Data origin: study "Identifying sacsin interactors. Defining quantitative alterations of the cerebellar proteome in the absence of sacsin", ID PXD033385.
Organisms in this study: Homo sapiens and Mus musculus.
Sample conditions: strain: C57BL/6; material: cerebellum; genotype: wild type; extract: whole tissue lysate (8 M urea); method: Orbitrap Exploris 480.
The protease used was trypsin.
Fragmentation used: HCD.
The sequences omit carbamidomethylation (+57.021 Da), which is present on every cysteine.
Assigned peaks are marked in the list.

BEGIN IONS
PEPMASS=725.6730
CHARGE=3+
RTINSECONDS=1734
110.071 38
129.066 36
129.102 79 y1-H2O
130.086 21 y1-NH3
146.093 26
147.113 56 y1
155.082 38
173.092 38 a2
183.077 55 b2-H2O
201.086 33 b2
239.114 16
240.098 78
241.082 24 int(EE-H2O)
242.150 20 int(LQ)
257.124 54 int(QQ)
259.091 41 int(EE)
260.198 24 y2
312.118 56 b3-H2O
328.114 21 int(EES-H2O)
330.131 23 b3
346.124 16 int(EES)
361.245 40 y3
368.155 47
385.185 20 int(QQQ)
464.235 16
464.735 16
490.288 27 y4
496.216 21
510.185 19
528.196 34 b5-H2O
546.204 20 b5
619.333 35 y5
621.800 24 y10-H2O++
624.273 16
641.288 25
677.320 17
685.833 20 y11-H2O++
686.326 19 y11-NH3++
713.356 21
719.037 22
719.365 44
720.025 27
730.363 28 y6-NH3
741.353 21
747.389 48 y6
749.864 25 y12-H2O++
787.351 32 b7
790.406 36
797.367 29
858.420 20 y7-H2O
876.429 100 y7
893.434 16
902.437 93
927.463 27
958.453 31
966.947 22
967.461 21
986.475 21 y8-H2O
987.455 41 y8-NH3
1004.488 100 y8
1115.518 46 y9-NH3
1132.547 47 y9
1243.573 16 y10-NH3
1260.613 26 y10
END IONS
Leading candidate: EAEESLQQQQQEQEETLK [99%]
Mods: none; Error: -0.2 ppm; Protein: GRIP1-associated protein 1 (Gripap1, Q8VD04); Residues whose order the peaks leave open: E1-A2, E4-S5, L6-Q7